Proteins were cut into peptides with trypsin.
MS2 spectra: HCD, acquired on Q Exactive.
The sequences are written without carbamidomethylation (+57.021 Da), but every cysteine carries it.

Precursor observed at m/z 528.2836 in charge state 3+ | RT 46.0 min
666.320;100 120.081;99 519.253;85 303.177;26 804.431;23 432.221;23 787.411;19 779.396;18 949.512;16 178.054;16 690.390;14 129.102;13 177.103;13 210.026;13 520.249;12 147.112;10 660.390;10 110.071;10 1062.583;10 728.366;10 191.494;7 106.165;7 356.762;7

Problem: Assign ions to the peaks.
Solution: y3 at 303.177 | y4 at 432.221 | y5 at 519.253 | y6 at 666.320 | y7 at 779.396 | y9 at 949.512 | y10 at 1062.583 | b8 at 804.431 | b8-17 at 787.411 | immonium H at 110.071 | immonium F at 120.081

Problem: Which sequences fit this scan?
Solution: NPTAHLGLIFSEAGR, 99%

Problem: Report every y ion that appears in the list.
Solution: y3, y4, y5, y6, y7, y9 and y10.